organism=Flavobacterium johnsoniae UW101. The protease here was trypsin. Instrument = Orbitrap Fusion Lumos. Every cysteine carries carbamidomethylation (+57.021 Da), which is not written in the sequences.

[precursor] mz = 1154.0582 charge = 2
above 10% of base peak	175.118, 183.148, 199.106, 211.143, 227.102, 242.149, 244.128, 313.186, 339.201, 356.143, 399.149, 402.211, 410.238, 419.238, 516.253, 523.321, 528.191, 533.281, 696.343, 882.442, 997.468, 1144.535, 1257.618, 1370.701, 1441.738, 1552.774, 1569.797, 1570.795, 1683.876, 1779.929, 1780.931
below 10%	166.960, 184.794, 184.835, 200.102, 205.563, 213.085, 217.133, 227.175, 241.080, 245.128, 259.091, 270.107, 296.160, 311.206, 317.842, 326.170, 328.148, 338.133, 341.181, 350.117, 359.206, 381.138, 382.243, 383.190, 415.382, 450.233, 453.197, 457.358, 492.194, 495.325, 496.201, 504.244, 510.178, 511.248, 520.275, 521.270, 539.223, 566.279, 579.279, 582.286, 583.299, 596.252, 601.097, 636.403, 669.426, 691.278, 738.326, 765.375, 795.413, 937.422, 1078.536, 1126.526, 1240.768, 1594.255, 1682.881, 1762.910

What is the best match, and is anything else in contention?
GDPEEPLQALIFDSVYNPFR 99%

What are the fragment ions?
y1 (175.118), internal PL-CO (183.148), internal PE-CO (199.106), internal QA (200.102), internal PL (211.143), internal DP (213.085), internal PF-CO (217.133), internal PE (227.102), internal LI (227.175), internal EE-H2O (241.080), internal LQ (242.149), internal PF (245.128), internal EE (259.091), b3 (270.107), internal LQA (313.186), internal PEE-H2O (338.133), internal PLQ (339.201), internal PEE (356.143), b4-H2O (381.138), b4 (399.149), y3-NH3 (402.211), internal PLQA (410.238), y3 (419.238), internal PEEP (453.197), b5-H2O (510.178), y4-NH3 (516.253), internal PLQAL (523.321), b5 (528.191), y4 (533.281), internal PEEPL (566.279), internal PLQALI (636.403), y5 (696.343), b7 (738.326), y6 (795.413), y7 (882.442), b9 (937.422), y8 (997.468), y9-H2O (1126.526), y9 (1144.535), y10 (1257.618), y11 (1370.701), y12 (1441.738), y13-NH3 (1552.774), y13 (1569.797), y13 isotope (1570.795), y14 (1682.881), y14 isotope (1683.876), y15-NH3 (1762.910), y15 (1779.929), y15 isotope (1780.931)